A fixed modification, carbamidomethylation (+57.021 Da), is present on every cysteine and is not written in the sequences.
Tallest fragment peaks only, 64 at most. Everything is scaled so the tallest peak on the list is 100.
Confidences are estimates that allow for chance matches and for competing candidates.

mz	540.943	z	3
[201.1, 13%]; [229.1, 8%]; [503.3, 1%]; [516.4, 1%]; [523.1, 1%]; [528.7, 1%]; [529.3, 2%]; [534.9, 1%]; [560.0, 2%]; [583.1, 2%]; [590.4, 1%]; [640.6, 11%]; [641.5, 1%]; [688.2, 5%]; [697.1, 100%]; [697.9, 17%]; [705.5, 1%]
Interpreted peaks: y11^2+ at 583.1; y12^2+ at 640.6; y13^2+ at 697.1; b2 at 229.1; a2 at 201.1
Interpretation: DILDAMEKDSGVSLK (confidence 0.99)
Mods: none
Molecular formula: C68H117N17O26S
Explained intensity: 79%
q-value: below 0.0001
Organism: Eubacterium limosum
Measured neutral mass: 1619.807 Da
Stretches of unproven order: D1-I2, A5-K15

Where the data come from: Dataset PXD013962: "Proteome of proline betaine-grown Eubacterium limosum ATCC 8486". Organism of origin: Eubacterium limosum. The sample: strain: ATCC 8486; material: cells; medium: defined medium with 50 mM proline betaine; treatment: growth substrate proline betaine. The protease used was trypsin. Measurements were performed with Orbitrap Fusion as the instrument. MS2 resolution: low (0.5 m/z tolerance).